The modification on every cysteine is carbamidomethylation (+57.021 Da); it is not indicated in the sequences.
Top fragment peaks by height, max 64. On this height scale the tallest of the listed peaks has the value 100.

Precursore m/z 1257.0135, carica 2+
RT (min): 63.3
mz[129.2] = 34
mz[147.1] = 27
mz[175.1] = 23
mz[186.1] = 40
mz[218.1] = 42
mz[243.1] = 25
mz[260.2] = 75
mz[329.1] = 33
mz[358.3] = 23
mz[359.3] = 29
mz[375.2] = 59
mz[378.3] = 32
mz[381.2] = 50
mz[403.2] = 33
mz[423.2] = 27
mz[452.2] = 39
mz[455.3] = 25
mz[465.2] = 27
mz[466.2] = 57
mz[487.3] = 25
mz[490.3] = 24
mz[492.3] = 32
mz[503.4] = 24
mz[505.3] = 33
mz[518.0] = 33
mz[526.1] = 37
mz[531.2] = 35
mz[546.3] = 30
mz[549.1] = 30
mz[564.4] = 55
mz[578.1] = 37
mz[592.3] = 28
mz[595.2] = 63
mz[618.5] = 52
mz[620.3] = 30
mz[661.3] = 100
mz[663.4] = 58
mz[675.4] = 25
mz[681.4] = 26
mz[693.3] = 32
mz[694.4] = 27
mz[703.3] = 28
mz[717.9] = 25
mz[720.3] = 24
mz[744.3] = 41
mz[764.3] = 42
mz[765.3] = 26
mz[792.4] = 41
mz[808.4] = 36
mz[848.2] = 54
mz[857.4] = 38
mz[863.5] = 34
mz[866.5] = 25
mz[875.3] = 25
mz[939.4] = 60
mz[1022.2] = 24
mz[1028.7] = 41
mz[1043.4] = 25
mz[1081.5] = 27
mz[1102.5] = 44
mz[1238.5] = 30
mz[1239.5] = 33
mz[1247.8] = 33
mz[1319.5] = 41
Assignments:
ion	m/z
y1 +K	147.1
y2 +L	260.2
y3 +D	375.2
y4 +D	490.3
y6 +GN	661.3
y7 +M(ox)	808.4
y8 +M	939.4
y9 +Y	1102.5
y11 +GC	1319.5
b2 +GQ	186.1
b3 +G	243.1
b4 +C	403.2
b9	866.5
b12 +GTG	1081.5
y1-H2O	129.2
y3-NH3	358.3
b6-NH3	620.3
b7-H2O	720.3
precursor-H2O++	1247.8
Best candidate: GQGCYATGAGTGIGCYMM(ox)GNDDLK
Posterior probability: 0.65
Alternative assignments: GQGCYATGAGTGIGCYM(ox)MGNDDLK (confidence 0.35)
Precursor neutral mass: 2512.012 Da

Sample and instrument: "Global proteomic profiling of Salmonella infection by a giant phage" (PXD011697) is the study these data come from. The sample was digested using trypsin. Recorded on Orbitrap Fusion Lumos. Expect fragment mass errors of up to 0.5 m/z.